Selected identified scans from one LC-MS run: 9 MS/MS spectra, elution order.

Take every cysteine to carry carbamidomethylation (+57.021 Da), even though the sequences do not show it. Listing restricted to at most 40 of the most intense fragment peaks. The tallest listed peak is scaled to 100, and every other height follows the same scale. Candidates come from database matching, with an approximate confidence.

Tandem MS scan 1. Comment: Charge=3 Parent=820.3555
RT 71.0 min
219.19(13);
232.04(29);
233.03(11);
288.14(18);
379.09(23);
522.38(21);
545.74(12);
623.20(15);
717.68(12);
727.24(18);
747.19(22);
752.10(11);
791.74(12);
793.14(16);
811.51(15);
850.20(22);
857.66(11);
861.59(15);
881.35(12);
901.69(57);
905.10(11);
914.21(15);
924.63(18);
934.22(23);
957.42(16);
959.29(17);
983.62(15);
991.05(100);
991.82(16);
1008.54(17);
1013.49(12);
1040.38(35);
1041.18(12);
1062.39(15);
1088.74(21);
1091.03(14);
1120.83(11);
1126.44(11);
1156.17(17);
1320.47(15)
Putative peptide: FACVDGPEFDGHLVNYDEAM[Oxidation]R as its M+1 isotope (99%)
Modifications: oxidation on M20
Peaks accounted for:
219.19(13) "b2";
232.04(29) "unassigned";
233.03(11) "unassigned";
288.14(18) "unassigned";
379.09(23) "b3";
522.38(21) "y4 or y13-H2O^3";
545.74(12) "unassigned";
623.20(15) "unassigned";
717.68(12) "unassigned";
727.24(18) "unassigned";
747.19(22) "b7";
752.10(11) "unassigned";
791.74(12) "y13^2";
793.14(16) "unassigned";
811.51(15) "unassigned";
850.20(22) "unassigned";
857.66(11) "unassigned";
861.59(15) "unassigned";
881.35(12) "unassigned";
901.69(57) "unassigned";
905.10(11) "y15^2";
914.21(15) "y7";
924.63(18) "unassigned";
934.22(23) "unassigned";
957.42(16) "unassigned";
959.29(17) "unassigned";
983.62(15) "unassigned";
991.05(100) "y17^2";
991.82(16) "unassigned";
1008.54(17) "unassigned";
1013.49(12) "y8";
1040.38(35) "y18^2";
1041.18(12) "unassigned";
1062.39(15) "unassigned";
1088.74(21) "unassigned";
1091.03(14) "unassigned";
1120.83(11) "y19^2";
1126.44(11) "y9";
1156.17(17) "y20^2";
1320.47(15) "y11"

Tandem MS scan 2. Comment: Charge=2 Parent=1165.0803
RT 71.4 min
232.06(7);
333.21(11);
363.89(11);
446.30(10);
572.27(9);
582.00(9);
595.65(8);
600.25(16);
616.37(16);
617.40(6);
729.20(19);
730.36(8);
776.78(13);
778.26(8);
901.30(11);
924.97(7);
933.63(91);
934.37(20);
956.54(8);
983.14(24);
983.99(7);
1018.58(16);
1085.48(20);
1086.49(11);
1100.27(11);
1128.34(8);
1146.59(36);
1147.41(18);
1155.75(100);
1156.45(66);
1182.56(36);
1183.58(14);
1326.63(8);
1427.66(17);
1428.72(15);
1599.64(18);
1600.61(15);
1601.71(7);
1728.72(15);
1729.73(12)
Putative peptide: EYAVHEGDTGSPEVQIAVLTGR as its M+1 isotope (99%)
Modifications: none
Peaks accounted for:
232.06(7) "y2";
333.21(11) "y3";
363.89(11) "b3";
446.30(10) "y4";
572.27(9) "a5";
582.00(9) "b5-H2O";
595.65(8) "unassigned";
600.25(16) "b5";
616.37(16) "y6";
617.40(6) "y6 iso1";
729.20(19) "b6";
730.36(8) "b6 iso1";
776.78(13) "unassigned";
778.26(8) "unassigned";
901.30(11) "b8";
924.97(7) "unassigned";
933.63(91) "y18^2";
934.37(20) "unassigned";
956.54(8) "y9";
983.14(24) "y19^2";
983.99(7) "unassigned";
1018.58(16) "y20^2";
1085.48(20) "y10";
1086.49(11) "y10 iso1";
1100.27(11) "y21^2";
1128.34(8) "b11-H2O";
1146.59(36) "b11";
1147.41(18) "b11 iso1";
1155.75(100) "prec-H2O^2";
1156.45(66) "prec-NH3^2";
1182.56(36) "y11";
1183.58(14) "y11 iso1";
1326.63(8) "y13";
1427.66(17) "y14";
1428.72(15) "y14 iso1";
1599.64(18) "y16 or b15";
1600.61(15) "unassigned";
1601.71(7) "unassigned";
1728.72(15) "y17";
1729.73(12) "y17 iso1"

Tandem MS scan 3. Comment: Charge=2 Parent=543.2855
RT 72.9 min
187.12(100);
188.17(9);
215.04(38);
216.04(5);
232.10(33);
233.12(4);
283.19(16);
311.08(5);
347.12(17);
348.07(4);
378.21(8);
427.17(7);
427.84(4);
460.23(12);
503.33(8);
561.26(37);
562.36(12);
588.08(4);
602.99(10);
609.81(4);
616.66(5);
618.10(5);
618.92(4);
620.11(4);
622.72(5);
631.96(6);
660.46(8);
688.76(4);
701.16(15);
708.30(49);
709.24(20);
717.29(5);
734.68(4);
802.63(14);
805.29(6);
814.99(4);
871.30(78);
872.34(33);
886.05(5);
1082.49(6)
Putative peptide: TLYFTIN[Deamidated]GR (95%)
Modifications: deamidation on N7
Peaks accounted for:
187.12(100) "a2";
188.17(9) "unassigned";
215.04(38) "b2";
216.04(5) "unassigned";
232.10(33) "y2";
233.12(4) "unassigned";
283.19(16) "unassigned";
311.08(5) "unassigned";
347.12(17) "y3";
348.07(4) "unassigned";
378.21(8) "b3";
427.17(7) "y7-H2O^2";
427.84(4) "unassigned";
460.23(12) "y4";
503.33(8) "unassigned";
561.26(37) "y5";
562.36(12) "y5 iso1";
588.08(4) "unassigned";
602.99(10) "unassigned";
609.81(4) "unassigned";
616.66(5) "unassigned";
618.10(5) "unassigned";
618.92(4) "unassigned";
620.11(4) "unassigned";
622.72(5) "unassigned";
631.96(6) "unassigned";
660.46(8) "unassigned";
688.76(4) "unassigned";
701.16(15) "unassigned";
708.30(49) "y6";
709.24(20) "y6 iso1";
717.29(5) "unassigned";
734.68(4) "unassigned";
802.63(14) "unassigned";
805.29(6) "unassigned";
814.99(4) "unassigned";
871.30(78) "y7";
872.34(33) "y7 iso1";
886.05(5) "unassigned";
1082.49(6) "unassigned"

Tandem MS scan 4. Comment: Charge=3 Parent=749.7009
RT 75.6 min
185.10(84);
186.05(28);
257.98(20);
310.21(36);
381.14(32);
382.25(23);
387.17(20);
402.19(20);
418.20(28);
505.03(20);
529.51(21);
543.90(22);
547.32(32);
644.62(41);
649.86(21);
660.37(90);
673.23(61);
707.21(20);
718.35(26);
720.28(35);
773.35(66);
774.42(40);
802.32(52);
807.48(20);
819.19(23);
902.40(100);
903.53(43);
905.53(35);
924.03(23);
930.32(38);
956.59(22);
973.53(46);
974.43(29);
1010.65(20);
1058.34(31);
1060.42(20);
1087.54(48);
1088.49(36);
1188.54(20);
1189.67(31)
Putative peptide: DPPAYEEQQTNAEILETGIK as its M+1 isotope (98%)
Modifications: none
Peaks accounted for:
185.10(84) "a2";
186.05(28) "unassigned";
257.98(20) "unassigned";
310.21(36) "b3";
381.14(32) "b4";
382.25(23) "unassigned";
387.17(20) "y7^2";
402.19(20) "unassigned";
418.20(28) "y4";
505.03(20) "unassigned";
529.51(21) "unassigned";
543.90(22) "unassigned";
547.32(32) "y5";
644.62(41) "unassigned";
649.86(21) "y12-H2O^2";
660.37(90) "y6";
673.23(61) "b6";
707.21(20) "unassigned";
718.35(26) "unassigned";
720.28(35) "unassigned";
773.35(66) "y7";
774.42(40) "y7 iso1";
802.32(52) "b7";
807.48(20) "unassigned";
819.19(23) "unassigned";
902.40(100) "y8";
903.53(43) "y8 iso1";
905.53(35) "unassigned";
924.03(23) "unassigned";
930.32(38) "b8";
956.59(22) "b17-H2O^2";
973.53(46) "y9";
974.43(29) "y9 iso1";
1010.65(20) "unassigned";
1058.34(31) "b9";
1060.42(20) "unassigned";
1087.54(48) "y10";
1088.49(36) "y10 iso1";
1188.54(20) "y11";
1189.67(31) "unassigned"

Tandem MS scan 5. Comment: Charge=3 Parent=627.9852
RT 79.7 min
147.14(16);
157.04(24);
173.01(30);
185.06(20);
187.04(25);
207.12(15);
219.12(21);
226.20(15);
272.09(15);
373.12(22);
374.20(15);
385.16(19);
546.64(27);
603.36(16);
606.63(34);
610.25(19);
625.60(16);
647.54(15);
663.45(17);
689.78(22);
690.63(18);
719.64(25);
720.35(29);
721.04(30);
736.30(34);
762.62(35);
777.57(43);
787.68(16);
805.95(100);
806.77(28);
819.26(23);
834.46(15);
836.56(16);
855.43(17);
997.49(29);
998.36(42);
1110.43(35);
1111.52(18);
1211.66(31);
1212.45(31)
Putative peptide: GDVGN[Deamidated]GGLTLYNMLSNKK (85%)
Modifications: deamidation on N5
Peaks accounted for:
147.14(16) "y1";
157.04(24) "unassigned";
173.01(30) "b2";
185.06(20) "unassigned";
187.04(25) "unassigned";
207.12(15) "unassigned";
219.12(21) "unassigned";
226.20(15) "unassigned";
272.09(15) "b3";
373.12(22) "unassigned";
374.20(15) "unassigned";
385.16(19) "unassigned";
546.64(27) "unassigned";
603.36(16) "unassigned";
606.63(34) "y10^2";
610.25(19) "unassigned";
625.60(16) "unassigned";
647.54(15) "b13^2";
663.45(17) "unassigned";
689.78(22) "unassigned";
690.63(18) "unassigned";
719.64(25) "unassigned";
720.35(29) "y6";
721.04(30) "unassigned";
736.30(34) "unassigned";
762.62(35) "unassigned";
777.57(43) "y14^2";
787.68(16) "unassigned";
805.95(100) "y15^2";
806.77(28) "unassigned";
819.26(23) "unassigned";
834.46(15) "y7";
836.56(16) "unassigned";
855.43(17) "y16^2";
997.49(29) "y8";
998.36(42) "unassigned";
1110.43(35) "y9";
1111.52(18) "y9 iso1";
1211.66(31) "y10";
1212.45(31) "unassigned"

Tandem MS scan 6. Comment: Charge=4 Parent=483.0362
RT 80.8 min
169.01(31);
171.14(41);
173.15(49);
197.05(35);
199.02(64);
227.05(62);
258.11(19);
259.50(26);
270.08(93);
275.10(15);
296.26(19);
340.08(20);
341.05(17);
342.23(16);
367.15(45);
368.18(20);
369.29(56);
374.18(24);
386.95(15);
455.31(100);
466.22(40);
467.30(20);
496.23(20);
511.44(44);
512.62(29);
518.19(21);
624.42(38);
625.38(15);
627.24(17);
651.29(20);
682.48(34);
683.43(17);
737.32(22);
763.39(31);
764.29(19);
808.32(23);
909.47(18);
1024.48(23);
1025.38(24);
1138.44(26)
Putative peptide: VVAVPVPEIDTAIIHVQK as its M+1 isotope (99%)
Modifications: none
Peaks accounted for:
169.01(31) "unassigned";
171.14(41) "a2";
173.15(49) "unassigned";
197.05(35) "unassigned";
199.02(64) "b2";
227.05(62) "unassigned";
258.11(19) "y2-NH3";
259.50(26) "unassigned";
270.08(93) "b3";
275.10(15) "y2";
296.26(19) "unassigned";
340.08(20) "unassigned";
341.05(17) "unassigned";
342.23(16) "unassigned";
367.15(45) "unassigned";
368.18(20) "unassigned";
369.29(56) "b4 or y6^2";
374.18(24) "y3";
386.95(15) "unassigned";
455.31(100) "y12^3 or y8^2";
466.22(40) "b5";
467.30(20) "unassigned";
496.23(20) "unassigned";
511.44(44) "y4";
512.62(29) "unassigned";
518.19(21) "unassigned";
624.42(38) "y5";
625.38(15) "y5 iso1";
627.24(17) "unassigned";
651.29(20) "unassigned";
682.48(34) "y12^2";
683.43(17) "unassigned";
737.32(22) "y6";
763.39(31) "unassigned";
764.29(19) "unassigned";
808.32(23) "y7";
909.47(18) "y8";
1024.48(23) "y9";
1025.38(24) "unassigned";
1138.44(26) "unassigned"

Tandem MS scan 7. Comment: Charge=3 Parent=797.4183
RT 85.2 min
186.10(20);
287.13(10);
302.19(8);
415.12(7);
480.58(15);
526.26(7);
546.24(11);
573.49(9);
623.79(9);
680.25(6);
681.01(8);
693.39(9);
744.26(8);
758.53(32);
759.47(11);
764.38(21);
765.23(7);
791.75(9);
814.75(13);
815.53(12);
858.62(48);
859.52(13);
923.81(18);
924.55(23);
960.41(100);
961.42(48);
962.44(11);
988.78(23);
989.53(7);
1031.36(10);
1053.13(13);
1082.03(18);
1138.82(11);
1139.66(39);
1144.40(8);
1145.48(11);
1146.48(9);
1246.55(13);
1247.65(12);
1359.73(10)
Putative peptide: LN[Deamidated]GEEMSIGVITGKPVAFGGSLGR (90%)
Modifications: deamidation on N2
Peaks accounted for:
186.10(20) "unassigned";
287.13(10) "unassigned";
302.19(8) "unassigned";
415.12(7) "b4";
480.58(15) "unassigned";
526.26(7) "b5-H2O";
546.24(11) "y6";
573.49(9) "y12^2";
623.79(9) "y13^2";
680.25(6) "y14^2";
681.01(8) "unassigned";
693.39(9) "y7";
744.26(8) "b7-H2O";
758.53(32) "y16^2";
759.47(11) "unassigned";
764.38(21) "y8";
765.23(7) "y8 iso1";
791.75(9) "unassigned";
814.75(13) "y17^2";
815.53(12) "unassigned";
858.62(48) "y18^2";
859.52(13) "unassigned";
923.81(18) "y19^2";
924.55(23) "unassigned";
960.41(100) "y10";
961.42(48) "y10 iso1";
962.44(11) "unassigned";
988.78(23) "y20^2";
989.53(7) "unassigned";
1031.36(10) "b10";
1053.13(13) "y21^2";
1082.03(18) "y22^2";
1138.82(11) "y23^2";
1139.66(39) "unassigned";
1144.40(8) "b11";
1145.48(11) "y12";
1146.48(9) "y12 iso1";
1246.55(13) "y13";
1247.65(12) "y13 iso1";
1359.73(10) "y14"

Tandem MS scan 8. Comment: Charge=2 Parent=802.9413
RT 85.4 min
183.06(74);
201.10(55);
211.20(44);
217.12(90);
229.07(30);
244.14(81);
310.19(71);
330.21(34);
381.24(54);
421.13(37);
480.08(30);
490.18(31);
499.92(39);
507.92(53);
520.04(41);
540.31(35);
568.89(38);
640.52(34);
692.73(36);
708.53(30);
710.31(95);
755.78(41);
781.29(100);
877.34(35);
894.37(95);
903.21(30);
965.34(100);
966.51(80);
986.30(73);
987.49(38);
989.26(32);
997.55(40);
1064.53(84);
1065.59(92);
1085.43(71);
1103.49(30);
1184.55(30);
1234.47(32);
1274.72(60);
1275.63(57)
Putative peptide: SELPIVALAGYTNAGK as its M+1 isotope (99%)
Modifications: none
Peaks accounted for:
183.06(74) "unassigned";
201.10(55) "unassigned";
211.20(44) "unassigned";
217.12(90) "b2";
229.07(30) "unassigned";
244.14(81) "unassigned";
310.19(71) "unassigned";
330.21(34) "b3";
381.24(54) "unassigned";
421.13(37) "unassigned";
480.08(30) "unassigned";
490.18(31) "y5";
499.92(39) "unassigned";
507.92(53) "unassigned";
520.04(41) "unassigned";
540.31(35) "b5";
568.89(38) "unassigned";
640.52(34) "unassigned";
692.73(36) "unassigned";
708.53(30) "unassigned";
710.31(95) "y7 or b7";
755.78(41) "unassigned";
781.29(100) "y8";
877.34(35) "unassigned";
894.37(95) "y9";
903.21(30) "unassigned";
965.34(100) "y10";
966.51(80) "unassigned";
986.30(73) "unassigned";
987.49(38) "unassigned";
989.26(32) "unassigned";
997.55(40) "unassigned";
1064.53(84) "y11";
1065.59(92) "unassigned";
1085.43(71) "unassigned";
1103.49(30) "unassigned";
1184.55(30) "unassigned";
1234.47(32) "unassigned";
1274.72(60) "y13";
1275.63(57) "y13 iso1"

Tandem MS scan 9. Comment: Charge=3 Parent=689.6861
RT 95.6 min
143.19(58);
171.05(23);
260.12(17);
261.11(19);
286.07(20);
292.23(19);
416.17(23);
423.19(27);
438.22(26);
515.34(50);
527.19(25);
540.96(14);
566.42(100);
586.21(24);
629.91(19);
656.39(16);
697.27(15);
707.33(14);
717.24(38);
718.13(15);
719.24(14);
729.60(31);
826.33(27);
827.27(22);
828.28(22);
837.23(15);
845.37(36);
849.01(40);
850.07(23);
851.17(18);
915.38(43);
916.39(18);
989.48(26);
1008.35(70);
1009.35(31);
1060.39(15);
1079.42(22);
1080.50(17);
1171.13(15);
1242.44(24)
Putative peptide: IFGEFLMNAQGEDVVAGIR as its M+1 isotope (90%)
Modifications: none
Peaks accounted for:
143.19(58) "unassigned";
171.05(23) "unassigned";
260.12(17) "unassigned";
261.11(19) "b2";
286.07(20) "unassigned";
292.23(19) "unassigned";
416.17(23) "y4";
423.19(27) "unassigned";
438.22(26) "unassigned";
515.34(50) "y5";
527.19(25) "unassigned";
540.96(14) "unassigned";
566.42(100) "unassigned";
586.21(24) "unassigned";
629.91(19) "unassigned";
656.39(16) "unassigned";
697.27(15) "unassigned";
707.33(14) "b6";
717.24(38) "unassigned";
718.13(15) "unassigned";
719.24(14) "unassigned";
729.60(31) "y7";
826.33(27) "b15^2";
827.27(22) "unassigned";
828.28(22) "unassigned";
837.23(15) "unassigned";
845.37(36) "unassigned";
849.01(40) "unassigned";
850.07(23) "unassigned";
851.17(18) "unassigned";
915.38(43) "y9";
916.39(18) "y9 iso1";
989.48(26) "unassigned";
1008.35(70) "unassigned";
1009.35(31) "unassigned";
1060.39(15) "unassigned";
1079.42(22) "unassigned";
1080.50(17) "unassigned";
1171.13(15) "unassigned";
1242.44(24) "unassigned"

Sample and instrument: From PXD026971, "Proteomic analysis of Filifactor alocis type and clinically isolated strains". The biological material was derived from Filifactor alocis. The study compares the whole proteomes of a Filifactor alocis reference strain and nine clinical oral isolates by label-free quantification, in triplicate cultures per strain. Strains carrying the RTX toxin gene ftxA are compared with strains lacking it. Recorded for this sample: material: cells; medium: fastidious anaerobe agar; time: 3 days; extract: tryptic digest (PreOmics iST). Enzymatic digestion was performed using trypsin. These are HCD spectra acquired on Orbitrap Fusion. The fragment scans are low resolution (about ±0.5 m/z).